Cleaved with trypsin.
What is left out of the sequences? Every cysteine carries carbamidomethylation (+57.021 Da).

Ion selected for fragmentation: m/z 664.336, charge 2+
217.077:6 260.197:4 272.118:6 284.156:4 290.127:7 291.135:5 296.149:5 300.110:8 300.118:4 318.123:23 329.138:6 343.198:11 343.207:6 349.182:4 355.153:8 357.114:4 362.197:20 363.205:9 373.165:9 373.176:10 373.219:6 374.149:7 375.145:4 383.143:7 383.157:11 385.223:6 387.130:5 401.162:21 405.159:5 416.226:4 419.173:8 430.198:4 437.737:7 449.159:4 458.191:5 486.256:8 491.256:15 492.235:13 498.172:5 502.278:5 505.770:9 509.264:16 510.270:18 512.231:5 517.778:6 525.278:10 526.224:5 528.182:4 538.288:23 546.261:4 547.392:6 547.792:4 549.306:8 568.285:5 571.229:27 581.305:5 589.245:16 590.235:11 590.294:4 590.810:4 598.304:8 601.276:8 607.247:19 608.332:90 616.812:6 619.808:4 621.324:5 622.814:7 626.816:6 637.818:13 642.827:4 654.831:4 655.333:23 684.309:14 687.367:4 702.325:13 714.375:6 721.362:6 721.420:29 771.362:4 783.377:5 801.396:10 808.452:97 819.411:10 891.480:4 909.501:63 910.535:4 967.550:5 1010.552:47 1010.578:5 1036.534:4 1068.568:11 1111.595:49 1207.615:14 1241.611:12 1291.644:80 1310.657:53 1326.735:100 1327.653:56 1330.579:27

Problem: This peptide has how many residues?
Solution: Its length is 12 residues.

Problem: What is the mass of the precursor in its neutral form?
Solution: Using (m/z − 1.00728) × 2, the mass is 1326.657 Da.

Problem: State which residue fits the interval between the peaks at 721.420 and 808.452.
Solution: Measured gap 87.032 versus residue mass 87.032: a match to serine (S).

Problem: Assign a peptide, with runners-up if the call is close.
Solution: SETTTSIVFTNK (prob. 99%)

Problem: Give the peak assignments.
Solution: b2 at 217.08, a3 at 290.13, b3-H2O at 300.12, b3 at 318.12, y3 at 362.20, b4-H2O at 401.16, b4 at 419.17, y4-H2O at 491.26, y4-NH3 at 492.24, y9²⁺ at 505.77, y4 at 509.26, y10-NH3²⁺ at 547.79, b6-H2O at 589.25, b6 at 607.25, y5 at 608.33, precursor-H2O²⁺ at 655.33, b7-H2O at 702.33, y6 at 721.42, b8-H2O at 801.40, y7 at 808.45, b8 at 819.41, y8-H2O at 891.48, y8 at 909.50, y9 at 1010.55, y10 at 1111.60

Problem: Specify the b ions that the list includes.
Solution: b2, b3, b4, b6 and b8.

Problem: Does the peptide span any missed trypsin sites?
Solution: No missed sites.

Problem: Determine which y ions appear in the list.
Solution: y3, y4, y5, y6, y7, y8, y9 and y10.

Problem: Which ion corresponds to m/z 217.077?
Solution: At m/z 217.077: b2, corresponding to the first 2 residues (SE), charge 1+.